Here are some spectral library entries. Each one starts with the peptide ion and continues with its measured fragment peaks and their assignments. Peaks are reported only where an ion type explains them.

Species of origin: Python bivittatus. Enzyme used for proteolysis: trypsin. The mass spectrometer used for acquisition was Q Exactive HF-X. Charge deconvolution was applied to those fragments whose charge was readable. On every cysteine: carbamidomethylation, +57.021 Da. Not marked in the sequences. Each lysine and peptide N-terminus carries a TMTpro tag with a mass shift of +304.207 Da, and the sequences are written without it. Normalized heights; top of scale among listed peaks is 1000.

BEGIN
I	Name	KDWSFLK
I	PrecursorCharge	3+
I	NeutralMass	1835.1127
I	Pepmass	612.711
|mass|Abundance|label|
|---|---|---|
|120.081|284|immonium F|
|159.092|101|immonium W|
|305.214|380|tag ion|
|451.320|723|y1|
|564.404|245|y2|
|711.473|195|y3|
|798.504|224|y4|
|852.543|585|b2|
|984.584|330|y5|
|1038.621|115|b3|
|1099.609|118|y6|
|1125.655|169|b4|
|1244.732|121|a5|
|1272.724|275|b5|
|1836.119|1000|parent|
END
Confidence: very strong

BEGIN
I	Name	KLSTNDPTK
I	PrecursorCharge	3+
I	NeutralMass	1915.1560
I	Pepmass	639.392
|mass|Abundance|label|
|---|---|---|
|305.214|634|tag ion|
|451.320|675|y1|
|552.369|137|y2|
|649.421|1000|y3|
|737.516|200|b1|
|1066.571|103|y7|
|1179.654|88|y8|
|1267.749|935|b6|
|1916.166|266|parent|
END
Confidence: very strong

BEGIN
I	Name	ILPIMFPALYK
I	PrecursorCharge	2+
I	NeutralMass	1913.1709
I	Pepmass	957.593
|mass|Abundance|label|
|---|---|---|
|120.081|149|immonium F|
|136.076|52|immonium Y|
|141.102|57|internal-PA-CO|
|169.097|97|internal-PA|
|211.144|79|internal-LP|
|305.214|305|tag ion|
|342.185|82|internal-PIM|
|390.304|333|a1|
|418.298|1000|b1|
|451.320|288|y1|
|489.253|54|internal-PIMF|
|503.388|90|a2|
|531.383|869|b2|
|614.384|333|y2|
|713.524|66|a4|
|727.467|142|y3|
|740.438|31|y10-NH3++|
|741.521|263|b4|
|798.503|44|y4|
|872.558|259|b5|
|895.557|798|y5|
|991.638|37|a6|
|1019.629|270|b6|
|1042.626|259|y6|
|1173.668|179|y7|
|1300.797|41|b9|
|1383.803|442|y9|
|1496.881|89|y10|
|1914.174|374|parent|
END
Confidence: very strong

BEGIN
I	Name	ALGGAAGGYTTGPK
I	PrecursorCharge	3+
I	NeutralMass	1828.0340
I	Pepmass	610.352
|mass|Abundance|label|
|---|---|---|
|136.076|758|immonium Y|
|155.082|34|internal-GP|
|175.108|30|internal-TT-CO|
|185.092|127|internal-TT-H2O|
|186.087|37|internal-GGA|
|193.097|55|internal-GY-CO|
|203.103|20|internal-TT|
|221.092|19|internal-GY|
|247.108|45|internal-YT-H2O|
|265.118|36|internal-YT|
|304.129|47|internal-GYT-H2O|
|305.214|98|tag ion|
|322.140|25|internal-GYT|
|348.257|32|a1|
|376.251|156|b1|
|451.320|392|y1|
|489.334|123|b2|
|546.359|97|b3|
|548.373|1000|y2|
|603.379|350|b4|
|605.394|529|y3|
|646.421|77|a5|
|674.416|737|b5|
|706.442|225|y4|
|717.458|24|a6|
|745.453|523|b6|
|802.474|377|b7|
|807.489|93|y5|
|831.500|26|a8|
|841.485|23|b8-H2O|
|859.496|725|b8|
|994.566|83|a9|
|1022.560|98|b9|
|1123.607|22|b10|
END
Confidence: very strong